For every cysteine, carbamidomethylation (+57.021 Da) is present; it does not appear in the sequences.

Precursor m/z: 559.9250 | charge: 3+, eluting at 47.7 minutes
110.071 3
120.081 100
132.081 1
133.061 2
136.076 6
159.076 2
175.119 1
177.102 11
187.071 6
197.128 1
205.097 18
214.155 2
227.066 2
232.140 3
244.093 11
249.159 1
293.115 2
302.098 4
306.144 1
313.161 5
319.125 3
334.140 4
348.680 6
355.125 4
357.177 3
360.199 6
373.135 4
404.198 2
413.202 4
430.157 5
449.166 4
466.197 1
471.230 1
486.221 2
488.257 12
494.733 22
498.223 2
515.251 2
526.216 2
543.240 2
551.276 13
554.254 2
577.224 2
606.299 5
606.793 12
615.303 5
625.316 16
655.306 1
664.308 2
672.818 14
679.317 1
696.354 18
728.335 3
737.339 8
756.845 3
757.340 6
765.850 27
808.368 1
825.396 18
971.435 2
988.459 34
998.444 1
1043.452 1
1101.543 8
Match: FGEDQIYEAHQQGR
Confidence in the match: very high
Modified residues: none
Elemental formula: C72H104N22O25
Calculated mass: 1676.7543 Da
Error: -0.7 ppm
Explained intensity: 94%
Source protein: Marginal zone B- and B1-cell-specific protein (MZB1, Q8WU39)
Position in protein: 150-163
Organism: Homo sapiens
What each peak is:
175.119: y1
232.140: y2
360.199: y3
488.257: y4
625.316: y5
313.161: y5^2
696.354: y6
348.680: y6^2
825.396: y7
413.202: y7^2
988.459: y8
494.733: y8^2
1101.543: y9
551.276: y9^2
615.303: y10^2
672.818: y11^2
737.339: y12^2
765.850: y13^2
205.097: b2
334.140: b3
449.166: b4
577.224: b5
471.230: y4-NH3
808.368: y7-NH3
404.198: y7-H2O^2
971.435: y8-NH3
486.221: y8-NH3^2
606.299: y10-H2O^2
606.793: y10-NH3^2
664.308: y11-NH3^2
728.335: y12-H2O^2
756.845: y13-H2O^2
757.340: y13-NH3^2
177.102: a2
306.144: a3
554.254: prec-NH3^3
159.076: int GE-CO
187.071: int GE
244.093: int DQ
293.115: int YE
302.098: int GED
355.125: int EDQ-H2O
357.177: int DQI
373.135: int EDQ
430.157: int GEDQ
110.071: imm H
120.081: imm F
136.076: imm Y

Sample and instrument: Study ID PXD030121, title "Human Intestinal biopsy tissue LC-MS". The sample material stems from Homo sapiens. Proteomic analysis of colon biopsy tissue from ulcerative colitis patients, comparing responders and non-responders to infliximab, and severe versus mild disease without infliximab history. The aim is to identify candidate drug targets and predictors of non-response to infliximab. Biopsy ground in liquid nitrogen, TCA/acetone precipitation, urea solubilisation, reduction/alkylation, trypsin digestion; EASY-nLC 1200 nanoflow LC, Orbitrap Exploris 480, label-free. Sample conditions: material: colon biopsy tissue; clinical group: severe ulcerative colitis; treatment: none (no infliximab history). The peptides result from digestion with trypsin. MS instrument: Orbitrap Exploris 480 | fragmentation: HCD.